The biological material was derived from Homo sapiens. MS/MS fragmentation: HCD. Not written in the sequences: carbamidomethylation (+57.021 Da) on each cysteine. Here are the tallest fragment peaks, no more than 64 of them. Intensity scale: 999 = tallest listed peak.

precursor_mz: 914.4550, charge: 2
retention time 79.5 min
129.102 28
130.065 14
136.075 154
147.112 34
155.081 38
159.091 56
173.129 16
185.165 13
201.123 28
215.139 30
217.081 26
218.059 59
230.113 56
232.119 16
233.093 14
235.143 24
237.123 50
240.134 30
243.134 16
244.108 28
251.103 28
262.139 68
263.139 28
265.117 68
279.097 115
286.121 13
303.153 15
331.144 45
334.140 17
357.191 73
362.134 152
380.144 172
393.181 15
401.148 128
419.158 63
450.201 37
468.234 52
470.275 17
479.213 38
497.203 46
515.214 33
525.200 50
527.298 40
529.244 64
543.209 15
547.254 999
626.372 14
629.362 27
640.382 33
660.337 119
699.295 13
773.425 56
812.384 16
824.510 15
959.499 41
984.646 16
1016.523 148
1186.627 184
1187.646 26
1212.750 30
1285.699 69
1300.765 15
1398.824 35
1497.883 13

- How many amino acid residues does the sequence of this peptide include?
  It has 16 residues.

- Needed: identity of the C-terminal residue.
  It is lysine (K).

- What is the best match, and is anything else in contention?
  YDTYVGIGWLIPGMDK
Match probability: 0.99
Runners-up: none found

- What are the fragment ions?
  y1-H2O at 129.102, immonium Y at 136.075, y1 at 147.112, internal PG at 155.081, immonium W at 159.091, internal DT at 217.081, internal YV-CO at 235.143, internal TY-CO at 237.123, internal GW at 244.108, a2 at 251.103, y2 at 262.139, internal YV at 263.139, internal TY at 265.117, b2 at 279.097, internal PGM at 286.121, internal IGW at 357.191, b3-H2O at 362.134, b3 at 380.144, y3 at 393.181, internal PGMD at 401.148, y4 at 450.201, internal IGWL at 470.275, internal DTYV at 479.213, a4 at 515.214, b4-H2O at 525.200, y5-H2O at 529.244, b4 at 543.209, y5 at 547.254, y6 at 660.337, b6 at 699.295, y7 at 773.425, b7 at 812.384, y8 at 959.499, y9 at 1016.523, y11 at 1186.627, y12 at 1285.699

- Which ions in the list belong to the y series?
  y1, y2, y3, y4, y5, y6, y7, y8, y9, y11 and y12.

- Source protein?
  Peptidyl-prolyl cis-trans isomerase FKBP9 (FKBP9, O95302), residues 193 to 208.